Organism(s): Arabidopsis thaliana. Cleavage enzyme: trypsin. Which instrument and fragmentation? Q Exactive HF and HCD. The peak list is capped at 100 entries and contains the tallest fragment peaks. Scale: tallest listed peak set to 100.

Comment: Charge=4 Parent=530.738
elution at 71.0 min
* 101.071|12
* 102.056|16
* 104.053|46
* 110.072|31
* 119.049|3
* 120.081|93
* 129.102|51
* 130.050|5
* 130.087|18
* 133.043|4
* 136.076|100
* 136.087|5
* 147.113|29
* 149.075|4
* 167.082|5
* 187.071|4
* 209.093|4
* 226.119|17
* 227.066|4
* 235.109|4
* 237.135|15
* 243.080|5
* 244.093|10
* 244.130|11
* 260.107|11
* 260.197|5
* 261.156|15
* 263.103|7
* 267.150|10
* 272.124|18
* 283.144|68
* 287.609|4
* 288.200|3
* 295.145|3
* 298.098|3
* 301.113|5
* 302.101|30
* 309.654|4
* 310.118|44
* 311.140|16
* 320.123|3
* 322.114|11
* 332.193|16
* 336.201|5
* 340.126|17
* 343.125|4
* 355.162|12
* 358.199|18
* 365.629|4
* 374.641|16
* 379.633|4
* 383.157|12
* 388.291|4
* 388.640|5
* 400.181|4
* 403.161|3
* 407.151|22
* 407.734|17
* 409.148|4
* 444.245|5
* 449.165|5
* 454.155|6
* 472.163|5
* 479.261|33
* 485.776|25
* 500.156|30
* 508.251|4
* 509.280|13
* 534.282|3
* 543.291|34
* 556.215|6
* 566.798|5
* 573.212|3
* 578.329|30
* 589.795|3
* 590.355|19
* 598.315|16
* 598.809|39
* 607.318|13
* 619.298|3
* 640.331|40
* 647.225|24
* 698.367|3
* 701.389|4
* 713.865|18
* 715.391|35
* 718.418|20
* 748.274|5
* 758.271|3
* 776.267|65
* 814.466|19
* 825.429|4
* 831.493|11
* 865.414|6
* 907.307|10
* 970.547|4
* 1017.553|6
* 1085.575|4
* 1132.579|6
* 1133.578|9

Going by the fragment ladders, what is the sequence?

The precursor at m/z 530.738, charge 4+, has a neutral mass of 2118.923 Da.

y ladder, starting at 19.018 for water plus a proton, read from the C-terminus:
y1 147.113: +128.095 = K
y2 261.156: +114.043 = N
y3 332.193: +71.037 = A
y4 479.261: +147.068 = F
y5 578.329: +99.068 = V
y6 715.391: +137.062 = H
y7 814.466: +99.075 = V
y9 970.547: +156.081 = a gap that may be G + V (this step gives no order)
y10 1085.575: +115.028 = D
From the end of the y ladder to the whole peptide (MH+): 1034.36 = a gap that this step does not resolve

b ions: N-terminus first, starting mass one proton (1.007):
b 340.126: +339.119 = a gap that this step does not resolve
b 500.156: +160.030 = C(+57.02)
b 647.225: +147.069 = F
b 776.267: +129.042 = E
b 907.307: +131.040 = M

Joining the ladders at b 907.307 and y 1085.575: 128.06 = Q

Result: [gap 339.119]C(+57.02)FEMQD[gap 156.081]VHVFANK, incomplete where a mass is shown.

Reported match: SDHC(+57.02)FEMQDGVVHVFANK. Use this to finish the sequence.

339.119: SDH, 339.118 by calculation
156.081: GV, 156.090 by calculation
The whole peptide comes to 2118.925 Da, against 2118.923 measured.

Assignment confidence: confident, 99%
Assignments: imm Q (101.071); imm E (102.056); imm M (104.053); imm H (110.072); imm F (120.081); y1-H2O+ (129.102); y1-NH3+ (130.087); imm C(cam) (133.043); y1+ (147.113); int VH (237.135); int QD (244.093); y2-NH3+ (244.130); int MQ (260.107); y2+ (261.156); int DGV (272.124); int HC(+57.02) (298.098); int QDG (301.113); b3-H2O+ (322.114); y3+ (332.193); int VVH (336.201); b3+ (340.126); y6++ (358.199); b6-H2O++ (379.633); b6++ (388.640); int QDGV (400.181); y7++ (407.734); b7++ (454.155); a4+ (472.163); y4+ (479.261); y9++ (485.776); b4+ (500.156); y10-H2O++ (534.282); y10++ (543.291); y5+ (578.329); y11-H2O++ (598.315); y11-NH3++ (598.809); y11++ (607.318); b5+ (647.225); y6-NH3+ (698.367); y6+ (715.391); a6+ (748.274); b6+ (776.267); y7+ (814.466); b7+ (907.307); y9+ (970.547); y10+ (1085.575)
Looks chimeric with: YFFDGEIQSDKIK (3+), giving y2+ (260.197); b2+ (311.140); y3+ (388.291); y5+ (590.355); y7+ (831.493); y9+ (1017.553); y10+ (1132.579)